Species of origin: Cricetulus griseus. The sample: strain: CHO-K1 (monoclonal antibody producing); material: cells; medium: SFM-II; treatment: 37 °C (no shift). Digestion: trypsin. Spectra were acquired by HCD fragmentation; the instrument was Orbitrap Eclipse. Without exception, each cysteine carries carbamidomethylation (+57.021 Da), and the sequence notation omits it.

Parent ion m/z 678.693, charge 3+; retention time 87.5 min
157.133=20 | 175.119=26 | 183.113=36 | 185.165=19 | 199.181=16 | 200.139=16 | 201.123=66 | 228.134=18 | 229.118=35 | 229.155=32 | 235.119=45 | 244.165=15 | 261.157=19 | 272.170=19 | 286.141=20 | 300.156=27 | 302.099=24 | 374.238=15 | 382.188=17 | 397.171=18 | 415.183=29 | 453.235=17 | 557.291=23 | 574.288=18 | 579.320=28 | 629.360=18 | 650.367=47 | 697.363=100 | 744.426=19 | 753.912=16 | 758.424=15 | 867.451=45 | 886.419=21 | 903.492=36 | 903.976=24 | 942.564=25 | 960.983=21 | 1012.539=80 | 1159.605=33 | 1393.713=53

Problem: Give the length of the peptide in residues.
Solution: Length: 18 residues.

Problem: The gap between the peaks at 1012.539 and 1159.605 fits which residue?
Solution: A difference of 147.066 is observed; it matches phenylalanine (F), residue mass 147.068.

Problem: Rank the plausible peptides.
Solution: LDGEIIPHFPANQEVLNK (99%)

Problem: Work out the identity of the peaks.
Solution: [(261.157, "y2"), (374.238, "y3"), (1012.539, "y9"), (1159.605, "y10"), (1393.713, "y12"), (697.363, "y12(2+)"), (753.912, "y13(2+)"), (903.492, "y16(2+)"), (960.983, "y17(2+)"), (229.118, "b2"), (286.141, "b3"), (415.183, "b4"), (397.171, "b4-H2O"), (201.123, "a2"), (200.139, "int. LN-CO"), (228.134, "int. LN"), (235.119, "int. PH"), (300.156, "int. GEI"), (302.099, "int. DGE"), (382.188, "int. PHF")]

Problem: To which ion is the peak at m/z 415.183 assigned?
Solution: The peak at m/z 415.183 belongs to b4, i.e. the first 4 residues (LDGE), charge 1+.

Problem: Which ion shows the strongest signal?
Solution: The peak at m/z 697.363 is y12(2+): the last 12 residues (PHFPANQEVLNK), charge 2+.

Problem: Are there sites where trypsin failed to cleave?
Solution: Missed sites: 0.